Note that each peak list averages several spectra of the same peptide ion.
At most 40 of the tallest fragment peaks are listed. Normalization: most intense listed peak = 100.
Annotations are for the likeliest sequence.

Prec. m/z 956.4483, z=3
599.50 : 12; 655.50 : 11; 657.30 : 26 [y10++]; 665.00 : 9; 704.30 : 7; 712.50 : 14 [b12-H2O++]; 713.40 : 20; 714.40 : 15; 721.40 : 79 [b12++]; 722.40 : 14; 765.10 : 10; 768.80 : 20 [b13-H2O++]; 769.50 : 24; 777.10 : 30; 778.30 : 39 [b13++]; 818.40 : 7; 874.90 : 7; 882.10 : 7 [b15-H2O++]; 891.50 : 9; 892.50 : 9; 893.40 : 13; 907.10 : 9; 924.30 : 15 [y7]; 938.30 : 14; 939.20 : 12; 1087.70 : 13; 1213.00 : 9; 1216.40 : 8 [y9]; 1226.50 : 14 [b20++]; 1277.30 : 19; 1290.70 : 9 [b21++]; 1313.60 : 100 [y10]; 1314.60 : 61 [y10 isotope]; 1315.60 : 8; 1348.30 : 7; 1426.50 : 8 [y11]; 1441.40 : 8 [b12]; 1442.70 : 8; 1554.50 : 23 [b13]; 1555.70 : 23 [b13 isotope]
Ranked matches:
1. LPQSHTC[Carbamidomethyl]FNQLDLPEYDTYEQLR (prob. 90%)
Modifications: carbamidomethylation on C7 | Protein: E3 ubiquitin-protein ligase ptr1 (ptr1, O13834) | Residues: 3188-3210 | Species: Schizosaccharomyces pombe | Residues whose order the peaks leave open: L1-D12, E15-Y16, D17-E20, L22-R23

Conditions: The sample was taken from Schizosaccharomyces pombe. Fragmented by CID. Low-resolution MS/MS; allow 0.5 m/z on fragment masses.